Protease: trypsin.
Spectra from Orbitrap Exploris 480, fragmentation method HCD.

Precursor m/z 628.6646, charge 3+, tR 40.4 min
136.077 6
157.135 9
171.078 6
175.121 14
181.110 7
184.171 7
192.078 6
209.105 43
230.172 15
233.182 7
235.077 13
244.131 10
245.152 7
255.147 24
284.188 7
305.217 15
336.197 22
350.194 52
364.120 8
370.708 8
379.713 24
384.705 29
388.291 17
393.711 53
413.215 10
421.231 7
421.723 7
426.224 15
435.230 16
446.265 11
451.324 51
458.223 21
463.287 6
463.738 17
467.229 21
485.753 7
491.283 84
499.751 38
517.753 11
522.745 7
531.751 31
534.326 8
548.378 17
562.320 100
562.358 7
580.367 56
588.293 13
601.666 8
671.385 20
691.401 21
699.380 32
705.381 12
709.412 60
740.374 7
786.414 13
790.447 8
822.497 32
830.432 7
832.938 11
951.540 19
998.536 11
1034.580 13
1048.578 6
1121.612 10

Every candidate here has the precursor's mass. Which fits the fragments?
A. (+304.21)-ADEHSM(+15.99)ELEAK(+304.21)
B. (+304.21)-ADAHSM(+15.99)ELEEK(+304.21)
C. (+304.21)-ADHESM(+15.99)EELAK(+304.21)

The answer is B. Ion types: b and y; matched: 2 for A, 14 for B and 2 for C.

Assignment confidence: 99%
Identified fragments: 181.110 is int AH-CO, 209.105 is int AH, 235.077 is int SM(+15.99), 305.217 is cleaved tag, 350.194 is b(4)++, 364.120 is int SM(+15.99)E, 384.705 is b(5)-H2O++, 393.711 is b(5)++, 451.324 is y(1), 458.223 is b(6)-H2O++, 463.287 is a(2), 467.229 is b(6)++, 491.283 is b(2), 522.745 is b(7)-H2O++, 531.751 is b(7)++, 534.326 is a(3), 562.320 is b(3), 562.358 is y(2)-H2O, 580.367 is y(2), 588.293 is b(8)++, 671.385 is a(4), 691.401 is y(3)-H2O, 699.380 is b(4), 709.412 is y(3), 786.414 is b(5), 822.497 is y(4), 951.540 is y(5), 1034.580 is y(6)-CH4SO, 1121.612 is y(7)-CH4SO